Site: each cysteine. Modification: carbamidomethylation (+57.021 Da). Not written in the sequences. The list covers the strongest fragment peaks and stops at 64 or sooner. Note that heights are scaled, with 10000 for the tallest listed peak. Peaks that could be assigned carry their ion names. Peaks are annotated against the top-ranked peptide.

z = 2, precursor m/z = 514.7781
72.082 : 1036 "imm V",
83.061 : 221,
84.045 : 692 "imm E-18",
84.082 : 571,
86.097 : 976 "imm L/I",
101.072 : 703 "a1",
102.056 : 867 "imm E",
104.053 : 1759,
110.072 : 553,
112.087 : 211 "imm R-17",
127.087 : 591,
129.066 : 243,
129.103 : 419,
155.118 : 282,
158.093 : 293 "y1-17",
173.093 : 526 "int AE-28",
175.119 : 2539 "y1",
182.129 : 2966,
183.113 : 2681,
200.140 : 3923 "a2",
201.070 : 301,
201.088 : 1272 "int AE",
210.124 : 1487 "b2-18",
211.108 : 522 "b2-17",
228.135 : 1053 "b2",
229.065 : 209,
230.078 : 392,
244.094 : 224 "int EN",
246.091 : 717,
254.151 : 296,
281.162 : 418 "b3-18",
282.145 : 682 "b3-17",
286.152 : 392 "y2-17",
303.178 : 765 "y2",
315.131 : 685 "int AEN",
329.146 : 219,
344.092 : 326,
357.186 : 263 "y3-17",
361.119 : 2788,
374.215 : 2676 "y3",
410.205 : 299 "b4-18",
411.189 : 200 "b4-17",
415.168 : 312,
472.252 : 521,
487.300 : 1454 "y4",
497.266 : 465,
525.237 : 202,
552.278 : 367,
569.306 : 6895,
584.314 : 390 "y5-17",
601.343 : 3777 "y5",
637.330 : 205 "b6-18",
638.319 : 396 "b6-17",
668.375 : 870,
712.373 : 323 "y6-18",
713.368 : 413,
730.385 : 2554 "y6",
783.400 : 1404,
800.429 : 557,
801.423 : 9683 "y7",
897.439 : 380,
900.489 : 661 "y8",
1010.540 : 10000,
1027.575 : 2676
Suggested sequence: QVAENLAQR 99%
Chemical formula: C42H73N15O15; Calculated mass: 1027.5411 Da; Mass error: +0.6 ppm; Matched intensity: 51%; Bonds covered: 8 of 8; Organism: Enterobacter cloacae; Order not fixed by the main ion series: none

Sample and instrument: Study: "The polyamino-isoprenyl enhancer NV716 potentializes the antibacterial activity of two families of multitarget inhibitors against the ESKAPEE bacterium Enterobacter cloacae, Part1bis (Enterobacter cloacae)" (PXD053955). The origin of the sample is Enterobacter cloacae. Protease: trypsin. Measurements were performed with Q Exactive Plus as the instrument. Processing: isotope clusters collapsed and converted to charge 1; other peaks left as measured.